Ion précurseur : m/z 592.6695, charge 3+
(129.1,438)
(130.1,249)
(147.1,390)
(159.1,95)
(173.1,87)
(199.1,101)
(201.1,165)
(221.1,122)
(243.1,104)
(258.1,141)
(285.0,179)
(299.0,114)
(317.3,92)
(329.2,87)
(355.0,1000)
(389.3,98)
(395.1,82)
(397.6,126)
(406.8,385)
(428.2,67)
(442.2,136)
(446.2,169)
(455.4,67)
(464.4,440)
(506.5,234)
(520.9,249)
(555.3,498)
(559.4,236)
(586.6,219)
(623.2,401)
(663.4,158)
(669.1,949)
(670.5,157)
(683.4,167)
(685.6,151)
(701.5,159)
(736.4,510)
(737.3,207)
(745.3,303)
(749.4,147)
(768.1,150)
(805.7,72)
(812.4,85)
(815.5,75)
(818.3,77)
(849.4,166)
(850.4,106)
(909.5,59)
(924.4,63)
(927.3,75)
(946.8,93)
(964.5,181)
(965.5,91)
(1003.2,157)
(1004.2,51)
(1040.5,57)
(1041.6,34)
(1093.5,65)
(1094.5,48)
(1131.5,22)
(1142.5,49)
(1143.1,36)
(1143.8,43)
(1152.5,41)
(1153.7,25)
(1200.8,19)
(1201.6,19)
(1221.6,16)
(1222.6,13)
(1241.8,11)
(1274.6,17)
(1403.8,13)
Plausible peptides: {"DGRILKEDILSFLEK": "99%"}
Formula: C80H134N20O25 | Mass error: +2.1 ppm | Bonds covered: 11 of 14 | Source protein: Lipoamide acyltransferase component of branched-chain alpha-keto acid dehydrogenase complex, mitochondrial (Dbt, P53395) | Protein positions: 197-211 | Organism: Mus musculus
What each peak is:
129.1  y1-H2O
147.1  y1
173.1  b2
258.1  y2-H2O
329.2  b3
389.3  y3
406.8  b7++
442.2  b4
455.4  b8-H2O++
464.4  b8++
520.9  b9++
555.3  b5
586.6  precursor-H2O+++
623.2  y5
683.4  b6
736.4  y6
737.3  y6 isotope
812.4  b7
815.5  b14++
849.4  y7
850.4  y7 isotope
909.5  b8-H2O
927.3  b8
964.5  y8
965.5  y8 isotope
1040.5  b9
1041.6  b9 isotope
1093.5  y9
1094.5  y9 isotope
1221.6  y10

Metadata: Species of origin: Mus musculus. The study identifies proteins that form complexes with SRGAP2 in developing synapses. Conditions of this sample: strain: Swiss; material: brain synaptic membrane fraction; time: postnatal day 15; extract: co-immunoprecipitation, on-bead tryptic digest. Digestion enzyme: trypsin. Tandem mass spectra were obtained on Orbitrap Fusion by means of HCD fragmentation. The fragment scans are low resolution (about ±0.5 m/z).